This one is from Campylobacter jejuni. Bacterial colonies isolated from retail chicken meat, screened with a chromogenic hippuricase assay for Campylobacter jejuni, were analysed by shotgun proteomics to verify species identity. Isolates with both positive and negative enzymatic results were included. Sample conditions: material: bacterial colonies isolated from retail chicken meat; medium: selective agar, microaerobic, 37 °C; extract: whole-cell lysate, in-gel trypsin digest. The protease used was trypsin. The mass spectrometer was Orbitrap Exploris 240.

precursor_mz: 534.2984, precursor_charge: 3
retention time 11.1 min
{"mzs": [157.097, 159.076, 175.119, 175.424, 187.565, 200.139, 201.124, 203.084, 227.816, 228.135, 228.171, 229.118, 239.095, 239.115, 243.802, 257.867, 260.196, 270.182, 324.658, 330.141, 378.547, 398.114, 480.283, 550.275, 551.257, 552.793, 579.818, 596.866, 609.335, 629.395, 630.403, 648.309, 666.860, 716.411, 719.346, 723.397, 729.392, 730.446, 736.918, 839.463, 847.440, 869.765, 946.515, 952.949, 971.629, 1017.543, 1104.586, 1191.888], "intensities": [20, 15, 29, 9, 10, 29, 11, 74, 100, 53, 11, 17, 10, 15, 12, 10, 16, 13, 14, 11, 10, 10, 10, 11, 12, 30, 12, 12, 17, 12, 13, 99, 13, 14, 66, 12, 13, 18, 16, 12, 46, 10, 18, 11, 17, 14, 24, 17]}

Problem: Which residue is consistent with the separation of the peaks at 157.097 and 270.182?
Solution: Between the peaks lies a gap of 113.085, matching leucine or isoleucine (L/I), for which the residue mass is 113.084.

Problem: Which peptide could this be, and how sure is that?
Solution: GVLNISAVKAPGFGDR (confident, 99%)

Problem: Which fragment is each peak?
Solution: 157.097: b2, 159.076: internal-SA, 175.119: y1, 200.139: internal-KA, 201.124: internal-IS, 228.135: internal-LN, 228.171: internal-VK, 270.182: b3, 324.658: y6^2, 330.141: y3-NH3, 480.283: b5-NH3, 551.257: y5, 552.793: y11^2, 609.335: y12^2, 648.309: y6, 719.346: y7, 847.440: y8, 946.515: y9, 1017.543: y10, 1104.586: y11